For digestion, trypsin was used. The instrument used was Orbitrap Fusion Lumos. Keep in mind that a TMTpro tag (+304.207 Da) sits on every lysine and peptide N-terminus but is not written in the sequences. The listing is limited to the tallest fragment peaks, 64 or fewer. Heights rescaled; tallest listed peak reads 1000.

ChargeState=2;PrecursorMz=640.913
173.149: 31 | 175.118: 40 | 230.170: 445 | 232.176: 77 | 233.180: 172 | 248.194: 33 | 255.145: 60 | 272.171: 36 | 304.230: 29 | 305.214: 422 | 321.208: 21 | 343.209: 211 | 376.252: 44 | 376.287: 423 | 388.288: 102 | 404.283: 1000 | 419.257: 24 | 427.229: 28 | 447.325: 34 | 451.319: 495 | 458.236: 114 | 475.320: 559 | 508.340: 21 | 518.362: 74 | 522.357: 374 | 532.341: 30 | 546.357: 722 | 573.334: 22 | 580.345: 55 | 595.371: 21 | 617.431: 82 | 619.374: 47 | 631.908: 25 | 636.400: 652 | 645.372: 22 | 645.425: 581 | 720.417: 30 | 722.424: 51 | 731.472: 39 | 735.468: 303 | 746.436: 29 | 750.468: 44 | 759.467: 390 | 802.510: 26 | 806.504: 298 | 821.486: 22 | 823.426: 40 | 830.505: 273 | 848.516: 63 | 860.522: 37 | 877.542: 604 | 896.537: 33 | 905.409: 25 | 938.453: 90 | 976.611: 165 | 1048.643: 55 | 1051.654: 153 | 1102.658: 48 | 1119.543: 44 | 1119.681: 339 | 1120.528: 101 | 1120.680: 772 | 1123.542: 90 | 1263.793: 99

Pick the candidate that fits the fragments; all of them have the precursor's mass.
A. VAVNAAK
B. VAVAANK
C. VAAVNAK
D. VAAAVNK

C fits best. Matching the b and y ions to the spectrum gives 8 for A, 8 for B, 12 for C and 8 for D.

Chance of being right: 99%
Matched peaks:
404.283  b1
546.357  b3
636.400  y3
877.542  y6
645.425  b4
475.320  b2
451.319  y1
376.287  a1
305.214  intact tag
759.467  b5
522.357  y2
735.468  y4
806.504  y5
830.505  b6
617.431  a4
518.362  a3
619.374  y3-NH3
731.472  a5
860.522  y6-NH3
447.325  a2
802.510  a6
631.908  parent-H2O++